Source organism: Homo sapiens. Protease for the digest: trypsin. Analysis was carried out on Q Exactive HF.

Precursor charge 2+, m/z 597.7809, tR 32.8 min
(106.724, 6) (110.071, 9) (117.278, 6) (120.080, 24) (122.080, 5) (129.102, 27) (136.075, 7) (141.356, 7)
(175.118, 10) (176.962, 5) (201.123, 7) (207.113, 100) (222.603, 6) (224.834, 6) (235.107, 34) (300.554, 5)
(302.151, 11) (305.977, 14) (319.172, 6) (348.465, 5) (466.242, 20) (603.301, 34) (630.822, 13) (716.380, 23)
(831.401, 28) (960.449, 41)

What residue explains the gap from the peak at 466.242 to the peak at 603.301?
Gap 137.059: histidine (H), residue mass 137.059.

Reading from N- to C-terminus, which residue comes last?
Residue: arginine (R).

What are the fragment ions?
175.118 y1 +R
466.242 y3 +QY
603.301 y4 +H
302.151 y4^2+
716.380 y5 +I
831.401 y6 +D
960.449 y7 +E
235.107 b2 +SF
207.113 a2
110.071 imm(H)
120.080 imm(F)
136.075 imm(Y)

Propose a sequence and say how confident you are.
{"SFEDIHQYR": "99%"}

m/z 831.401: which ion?
m/z 831.401 is assigned as y6, that is, the last 6 residues (DIHQYR), charge 1+.

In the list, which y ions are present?
y1, y3, y4, y5, y6 and y7.